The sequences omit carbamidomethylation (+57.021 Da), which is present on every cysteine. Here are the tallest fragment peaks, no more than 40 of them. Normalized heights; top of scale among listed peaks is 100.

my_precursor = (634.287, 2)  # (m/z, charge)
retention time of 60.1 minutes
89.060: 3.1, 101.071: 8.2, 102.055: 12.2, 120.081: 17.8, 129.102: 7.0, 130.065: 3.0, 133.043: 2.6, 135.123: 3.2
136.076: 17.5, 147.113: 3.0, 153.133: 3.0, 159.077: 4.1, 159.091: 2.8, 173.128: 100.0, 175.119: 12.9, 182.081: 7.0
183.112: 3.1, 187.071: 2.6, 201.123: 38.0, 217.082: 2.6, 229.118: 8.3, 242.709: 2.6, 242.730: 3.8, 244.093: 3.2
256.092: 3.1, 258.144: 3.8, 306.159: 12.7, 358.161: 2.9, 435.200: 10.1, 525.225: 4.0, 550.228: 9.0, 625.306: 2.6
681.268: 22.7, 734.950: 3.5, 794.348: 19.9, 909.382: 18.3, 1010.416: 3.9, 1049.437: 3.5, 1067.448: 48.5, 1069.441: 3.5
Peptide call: SLGTDLMN[+0.9840]EMR
P(correct): 0.99
Modifications: deamidation on N8; Molecular formula: C50H86N14O20S2; Intensity explained: 75%; Source protein: Integrin beta-1 (ITGB1, P05556); Organism: Homo sapiens; Measured neutral mass: 1266.559 Da
Ions assigned: immonium E (102.055), int(GT) (159.077), a2 (173.128), y1 (175.119), b2-H2O (183.112), b2 (201.123), int(TD) (217.082), int(DL) (229.118), b3 (258.144), y2 (306.159), y3 (435.200), y9-H2O(2+) (525.225), y4 (550.228), y5 (681.268), y6 (794.348), y7 (909.382), y9-H2O (1049.437), y9 (1067.448)

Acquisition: Taxonomy: Homo sapiens. Experimental condition: run type: fraction series; material: primary fibroblasts, quiescent; genotype: mixed 1:1: Atg5 knockout and wild type with vector; method: SILAC 13C6 Arg/Lys heavy (wild type) vs light (Atg5-/-), high-pH fractionation, Q Exactive; silac mix: heavy wild type plus vector, light Atg5-/-; fraction: fraction 2. Digestion enzyme: trypsin. Ions fragmented via HCD.